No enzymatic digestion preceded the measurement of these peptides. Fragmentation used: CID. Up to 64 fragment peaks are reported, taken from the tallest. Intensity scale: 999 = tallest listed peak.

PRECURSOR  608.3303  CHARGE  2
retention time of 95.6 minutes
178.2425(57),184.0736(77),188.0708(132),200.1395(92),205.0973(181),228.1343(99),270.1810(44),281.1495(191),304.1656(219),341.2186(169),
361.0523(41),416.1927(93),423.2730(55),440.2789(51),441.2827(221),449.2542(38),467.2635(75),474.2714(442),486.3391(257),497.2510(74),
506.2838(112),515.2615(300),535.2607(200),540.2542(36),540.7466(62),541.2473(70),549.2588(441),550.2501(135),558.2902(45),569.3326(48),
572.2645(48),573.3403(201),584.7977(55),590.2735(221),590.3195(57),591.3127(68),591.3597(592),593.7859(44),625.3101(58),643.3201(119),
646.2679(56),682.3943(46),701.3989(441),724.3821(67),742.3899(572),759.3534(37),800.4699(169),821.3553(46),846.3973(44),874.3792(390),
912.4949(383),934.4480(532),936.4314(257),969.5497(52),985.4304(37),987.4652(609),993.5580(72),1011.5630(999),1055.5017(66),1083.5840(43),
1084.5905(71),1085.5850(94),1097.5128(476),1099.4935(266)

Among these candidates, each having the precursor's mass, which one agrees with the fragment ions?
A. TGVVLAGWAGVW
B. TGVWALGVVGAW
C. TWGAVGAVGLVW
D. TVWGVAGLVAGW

TWGAVGAVGLVW, choice C.

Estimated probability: 0.99
Assignments:
1011.5630 → b11
742.3899 → b8
474.2714 → y4
701.3989 → y7
912.4949 → b10
515.2615 → b5
304.1656 → y2
573.3403 → y5
205.0973 → y1
341.2186 → int(AVGL)
800.4699 → y8
643.3201 → b7
228.1343 → int(GAV)
416.1927 → b4
497.2510 → b5-H2O
993.5580 → b11-H2O
724.3821 → b8-H2O
625.3101 → b7-H2O
270.1810 → int(VGL)